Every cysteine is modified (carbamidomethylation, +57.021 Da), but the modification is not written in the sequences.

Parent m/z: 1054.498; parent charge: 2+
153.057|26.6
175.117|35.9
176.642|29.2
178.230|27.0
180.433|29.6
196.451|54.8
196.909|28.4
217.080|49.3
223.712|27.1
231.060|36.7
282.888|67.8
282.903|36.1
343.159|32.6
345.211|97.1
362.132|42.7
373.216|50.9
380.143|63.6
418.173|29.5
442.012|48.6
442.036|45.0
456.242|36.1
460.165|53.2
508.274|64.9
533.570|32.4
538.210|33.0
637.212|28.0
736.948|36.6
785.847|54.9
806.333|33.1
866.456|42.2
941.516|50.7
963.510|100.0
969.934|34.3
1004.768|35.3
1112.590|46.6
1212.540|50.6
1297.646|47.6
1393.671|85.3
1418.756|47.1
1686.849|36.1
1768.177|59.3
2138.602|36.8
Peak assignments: 345.211: y3 +PTK | 508.274: y4 +Y | 866.456: y8 | 963.510: y9 +P | 380.143: b3 +YTD | 362.132: b3-H2O | 343.159: internal PSSA | 456.242: internal PSSAI
Proposed peptide: YTDMTSLDAFPSSAIYPTK
Match confidence: 0.90
Chemical formula: C95H142N20O32S
Calculated mass: 2106.9820 Da
Cleavages seen: 5 of 18
From protein: DNA replication licensing factor MCM3 (MCM3, A0A671WTF9)
Residues: 161-179
Taxon: Sparus aurata
Neutral mass: 2106.981 Da

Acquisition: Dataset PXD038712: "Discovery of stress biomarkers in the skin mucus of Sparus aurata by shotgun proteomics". The sample is from Sparus aurata. Sample conditions: material: skin mucus; treatment: repeated net-handling. The digest was prepared with trypsin. Mass spectrometer: Q Exactive.